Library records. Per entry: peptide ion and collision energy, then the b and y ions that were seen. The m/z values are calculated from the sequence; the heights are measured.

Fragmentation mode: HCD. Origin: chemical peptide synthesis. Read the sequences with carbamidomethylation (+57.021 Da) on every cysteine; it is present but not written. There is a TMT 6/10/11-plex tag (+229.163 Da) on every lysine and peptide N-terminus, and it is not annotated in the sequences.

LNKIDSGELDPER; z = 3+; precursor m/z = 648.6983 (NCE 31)
902.421,9.0 (y8)
885.488,5.0 (b12++)
801.420,1.0 (y12++)
772.440,85.0 (b10++)
744.399,13.0 (y11++)
714.927,2.0 (b9++)
658.385,5.0 (b8++)
629.325,3.0 (y5)
565.353,2.0 (b6++)
521.837,25.0 (b5++)
464.323,3.0 (b4++)
407.781,3.0 (b3++)
401.214,100.0 (y3)
343.254,3.0 (b1)
175.119,20.0 (y1)

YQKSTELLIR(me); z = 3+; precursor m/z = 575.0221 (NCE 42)
845.509,12.0 (y7)
767.966,3.0 (b9++)
758.477,5.0 (y6)
711.424,18.0 (b8++)
665.916,12.0 (y9++)
657.429,6.0 (y5)
654.882,51.0 (b7++)
601.887,6.0 (y8++)
598.340,100.0 (b6++)
533.818,10.0 (b5++)
528.387,12.0 (y4)
521.292,10.0 (b2)
483.295,6.0 (b4++)
439.779,5.0 (b3++)
415.303,4.0 (y3)
393.234,16.0 (b1)
302.219,4.0 (y2)
189.135,88.0 (y1)

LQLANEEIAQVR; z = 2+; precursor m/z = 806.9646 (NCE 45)
1270.675,3.0 (y11)
1211.683,1.0 (b9)
1142.616,5.0 (y10)
1140.646,2.0 (b8)
1029.532,7.0 (y9)
1027.562,21.0 (b7)
958.495,4.0 (y8)
898.520,22.0 (b6)
844.452,4.0 (y7)
769.477,30.0 (b5)
715.410,13.0 (y6)
655.434,37.0 (b4)
586.367,22.0 (y5)
584.397,47.0 (b3)
473.283,15.0 (y4)
471.313,100.0 (b2)
402.246,8.0 (y3)
343.254,85.0 (b1)
274.187,16.0 (y2)
175.119,74.0 (y1)